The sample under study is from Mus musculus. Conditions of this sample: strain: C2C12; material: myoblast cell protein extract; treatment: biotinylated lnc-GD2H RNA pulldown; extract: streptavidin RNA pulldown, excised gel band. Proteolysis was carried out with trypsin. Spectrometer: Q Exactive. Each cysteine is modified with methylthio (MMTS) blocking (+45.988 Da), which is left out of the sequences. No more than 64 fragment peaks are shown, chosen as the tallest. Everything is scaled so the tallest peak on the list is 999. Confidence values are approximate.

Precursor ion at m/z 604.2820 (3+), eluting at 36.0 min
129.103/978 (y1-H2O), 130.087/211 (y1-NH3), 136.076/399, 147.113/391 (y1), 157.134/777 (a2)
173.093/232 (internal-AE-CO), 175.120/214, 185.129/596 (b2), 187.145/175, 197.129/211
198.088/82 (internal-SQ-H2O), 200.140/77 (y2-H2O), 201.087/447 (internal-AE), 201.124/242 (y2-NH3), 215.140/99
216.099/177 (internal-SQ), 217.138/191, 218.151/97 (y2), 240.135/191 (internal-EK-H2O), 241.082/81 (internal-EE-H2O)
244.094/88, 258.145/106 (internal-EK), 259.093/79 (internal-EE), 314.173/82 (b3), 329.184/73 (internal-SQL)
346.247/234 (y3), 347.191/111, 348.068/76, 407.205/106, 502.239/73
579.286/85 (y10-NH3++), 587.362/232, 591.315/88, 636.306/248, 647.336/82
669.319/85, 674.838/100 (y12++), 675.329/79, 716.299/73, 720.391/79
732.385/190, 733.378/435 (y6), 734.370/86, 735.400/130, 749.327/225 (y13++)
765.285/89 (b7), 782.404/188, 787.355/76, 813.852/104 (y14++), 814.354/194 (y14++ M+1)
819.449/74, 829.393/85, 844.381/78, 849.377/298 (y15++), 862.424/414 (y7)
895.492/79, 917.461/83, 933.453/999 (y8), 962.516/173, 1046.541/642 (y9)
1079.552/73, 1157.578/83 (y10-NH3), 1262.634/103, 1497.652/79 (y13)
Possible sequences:
- IAECSSQLAEEEEKAK (confidence 99%)
Monoisotopic mass: 1809.8125 Da | Cleavages seen: 11 of 15 | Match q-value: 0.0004 | Precursor neutral mass: 1809.824 Da